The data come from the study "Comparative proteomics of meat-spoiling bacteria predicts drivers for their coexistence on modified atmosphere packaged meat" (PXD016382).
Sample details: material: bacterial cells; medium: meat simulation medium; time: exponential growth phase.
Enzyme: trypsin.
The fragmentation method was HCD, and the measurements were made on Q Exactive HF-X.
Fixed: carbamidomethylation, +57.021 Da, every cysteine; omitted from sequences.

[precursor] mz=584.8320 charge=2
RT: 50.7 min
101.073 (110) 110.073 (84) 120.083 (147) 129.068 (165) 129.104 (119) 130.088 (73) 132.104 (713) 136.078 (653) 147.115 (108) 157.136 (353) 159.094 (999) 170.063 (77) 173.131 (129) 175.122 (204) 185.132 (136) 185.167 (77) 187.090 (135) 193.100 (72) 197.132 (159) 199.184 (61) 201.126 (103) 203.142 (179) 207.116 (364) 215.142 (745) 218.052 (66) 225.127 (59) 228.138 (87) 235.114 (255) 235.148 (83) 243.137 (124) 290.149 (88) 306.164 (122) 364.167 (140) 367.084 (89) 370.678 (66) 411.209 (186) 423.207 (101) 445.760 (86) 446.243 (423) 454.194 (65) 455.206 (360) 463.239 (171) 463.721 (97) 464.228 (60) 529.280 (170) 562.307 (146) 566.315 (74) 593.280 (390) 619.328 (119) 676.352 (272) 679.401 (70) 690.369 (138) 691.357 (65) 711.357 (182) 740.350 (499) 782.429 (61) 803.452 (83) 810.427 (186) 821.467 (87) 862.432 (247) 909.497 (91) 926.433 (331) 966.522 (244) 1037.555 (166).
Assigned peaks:
* 132.104 = y1 +I
* 203.142 = y2 +A
* 821.467 = y8
* 235.114 = b2 +AY
* 711.357 = b6
* 810.427 = b7 +V
* 909.497 = b8 +V
* 966.522 = b9 +G
* 1037.555 = b10 +A
* 185.132 = y2-18
* 803.452 = y8-18
* 446.243 = b8-18^2
* 207.116 = a2
* 782.429 = a7
* 228.138 = internal VGA
* 364.167 = internal PHE
* 463.239 = internal PHEV
* 562.307 = internal PHEVV
* 619.328 = internal PHEVVG
* 110.073 = Imm-H
* 136.078 = Imm-Y
Rank 1: AYLPHEVVGAI
Match probability: 99%
Modified residues: none
Molecular formula: C55H85N13O15
Theoretical neutral mass: 1167.6288 Da
Precursor error: +17.6 ppm
Backbone bonds with an ion: 7 of 10
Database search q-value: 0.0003
Measured neutral mass: 1167.649 Da
Order not shown by the fragments: A1-Y2, P4-E6